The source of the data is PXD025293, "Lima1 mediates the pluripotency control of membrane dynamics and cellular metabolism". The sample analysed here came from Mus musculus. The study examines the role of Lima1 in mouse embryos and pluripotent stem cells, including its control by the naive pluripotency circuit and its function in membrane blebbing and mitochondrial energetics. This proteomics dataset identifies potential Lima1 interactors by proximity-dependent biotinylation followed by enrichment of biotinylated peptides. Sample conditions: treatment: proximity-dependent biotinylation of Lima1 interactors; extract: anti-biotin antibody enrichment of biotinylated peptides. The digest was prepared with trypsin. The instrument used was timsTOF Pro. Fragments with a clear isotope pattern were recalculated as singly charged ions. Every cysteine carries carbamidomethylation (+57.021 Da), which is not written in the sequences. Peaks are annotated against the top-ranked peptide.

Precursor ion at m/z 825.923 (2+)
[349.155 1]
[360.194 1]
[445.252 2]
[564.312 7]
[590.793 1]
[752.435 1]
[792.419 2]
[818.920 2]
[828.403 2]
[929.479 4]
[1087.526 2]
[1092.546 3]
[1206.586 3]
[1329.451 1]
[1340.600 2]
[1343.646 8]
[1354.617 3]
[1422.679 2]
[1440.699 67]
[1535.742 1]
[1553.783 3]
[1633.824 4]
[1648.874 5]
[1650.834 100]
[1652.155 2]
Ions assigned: 564.31 is y(4); 792.42 is y(6); 929.48 is y(7); 1092.55 is y(8); 1206.59 is y(9); 1343.65 is y(10); 1440.70 is y(11); 1553.78 is y(12); 445.25 is b(4); 1087.53 is b(9); 1422.68 is y(11)-18; 1650.83 is precursor
Matches:
- PLPHNYHIDFEIR (confidence 99%)
Molecular formula: C77H111N21O20
Monoisotopic mass: 1649.8314 Da
Measured neutral mass: 1649.831 Da
Peptide ends: one end was not made by the enzyme
Order taken from the database: I8-D9, F10-R13